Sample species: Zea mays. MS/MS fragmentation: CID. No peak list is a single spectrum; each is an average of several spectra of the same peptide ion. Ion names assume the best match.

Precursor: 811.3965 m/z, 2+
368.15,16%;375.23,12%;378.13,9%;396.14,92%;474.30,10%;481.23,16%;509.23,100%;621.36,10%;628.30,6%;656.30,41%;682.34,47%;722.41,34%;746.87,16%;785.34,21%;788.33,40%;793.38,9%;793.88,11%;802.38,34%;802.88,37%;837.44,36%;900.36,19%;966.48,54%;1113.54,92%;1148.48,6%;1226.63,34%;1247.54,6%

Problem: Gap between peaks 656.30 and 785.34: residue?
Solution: Here the gap is 129.04, a match for glutamate (E) with its residue mass of 129.04.

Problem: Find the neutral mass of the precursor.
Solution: M = (m/z − 1.00728) × 2 = 1620.778 Da.

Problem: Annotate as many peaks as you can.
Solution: 375.23 y3, 474.30 y4, 621.36 y5, 722.41 y6, 837.44 y7, 966.48 y8, 1113.54 y9, 1226.63 y10, 682.34 y11 2+, 746.87 y12 2+, 396.14 b3, 509.23 b4, 656.30 b5, 785.34 b6, 900.36 b7, 1148.48 b9, 1247.54 b10, 378.13 b3-H2O, 368.15 a3, 481.23 a4, 628.30 a5, 802.38 prec-H2O 2+, 802.88 prec-NH3 2+

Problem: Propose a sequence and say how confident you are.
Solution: (ac)-SEHLFEDTFVVTR
ID confidence: almost certain